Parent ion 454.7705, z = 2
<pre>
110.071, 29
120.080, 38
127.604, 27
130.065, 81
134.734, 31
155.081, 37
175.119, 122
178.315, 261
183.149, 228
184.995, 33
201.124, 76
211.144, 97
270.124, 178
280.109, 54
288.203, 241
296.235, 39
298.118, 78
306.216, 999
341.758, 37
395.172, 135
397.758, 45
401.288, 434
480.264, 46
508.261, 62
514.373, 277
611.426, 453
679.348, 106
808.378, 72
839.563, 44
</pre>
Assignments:
* 175.119 = y1
* 288.203 = y2
* 401.288 = y3
* 514.373 = y4
* 611.426 = y5
* 306.216 = y5²⁺
* 298.118 = b2
* 395.172 = b3
* 508.261 = b4
* 280.109 = b2-H2O
* 270.124 = a2
* 480.264 = a4
* 183.149 = PL-CO internal
* 211.144 = PL internal
Call: [-18.0106]-EWPLLIR
Probability: 75%
Also possible: n/a

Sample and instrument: Species listed for the study: Yarrowia lipolytica and Rhodotorula toruloides. The protease used was trypsin. The spectra were recorded with HCD fragmentation.